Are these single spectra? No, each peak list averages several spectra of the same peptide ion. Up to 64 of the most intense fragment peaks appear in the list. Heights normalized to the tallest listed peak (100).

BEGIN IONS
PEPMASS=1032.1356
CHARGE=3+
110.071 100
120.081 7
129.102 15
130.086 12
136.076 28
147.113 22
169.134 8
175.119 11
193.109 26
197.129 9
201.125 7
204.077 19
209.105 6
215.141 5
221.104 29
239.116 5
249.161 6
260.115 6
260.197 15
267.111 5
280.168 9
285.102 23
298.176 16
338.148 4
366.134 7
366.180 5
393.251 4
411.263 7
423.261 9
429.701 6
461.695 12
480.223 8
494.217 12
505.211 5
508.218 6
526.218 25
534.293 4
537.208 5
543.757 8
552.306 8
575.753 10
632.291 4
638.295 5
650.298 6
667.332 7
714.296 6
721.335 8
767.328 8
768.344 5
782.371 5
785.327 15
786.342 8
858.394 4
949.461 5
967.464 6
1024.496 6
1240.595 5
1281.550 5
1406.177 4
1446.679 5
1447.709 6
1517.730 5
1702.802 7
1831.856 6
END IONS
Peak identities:
| m/z | ion |
|---|---|
| 147.11 | y1 +K |
| 260.20 | y2 +L |
| 423.26 | y3 +Y |
| 552.31 | y4 +E |
| 667.33 | y5 +D |
| 782.37 | y6 +D |
| 1024.50 | y8 +EL |
| 1446.68 | y12 |
| 1517.73 | y13 +A |
| 1702.80 | y15 +GQ |
| 1831.86 | y16 +E |
| 285.10 | b2 +HM[Oxidation] |
| 714.30 | b7 |
| 785.33 | b8 +A |
| 461.70 | b9^2+ +H |
| 526.22 | b10^2+ +E |
| 575.75 | b11^2+ +V |
| 632.29 | b12^2+ +I |
| 129.10 | y1-H2O |
| 130.09 | y1-NH3 |
| 534.29 | y4-H2O |
| 650.30 | y5-NH3 |
| 221.10 | b2-CH4SO |
| 508.22 | b5-CH4SO |
| 721.34 | b8-CH4SO |
| 767.33 | b8-H2O |
| 858.39 | b9-CH4SO |
| 209.11 | int(AH) |
| 239.12 | int(HE-CO) |
| 267.11 | int(HE) |
| 338.15 | int(AHE) |
| 366.18 | int(HEV) |
| 110.07 | Imm-H |
| 136.08 | Imm-Y |
| 768.34 | b8-H2O iso1 |
| 786.34 | b8 iso1 |
Best hit: HM[Oxidation]TADAAAHEVIEGQASALEELDDEYLK with a sodium ion in place of a proton (+21.982 Da) (unlocalised) (confidence 99%)
From protein: Phosphoenolpyruvate-protein phosphotransferase (ptsI, P08839)
Species: Escherichia coli

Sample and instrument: The sample comes from Escherichia coli. Fragmentation = HCD.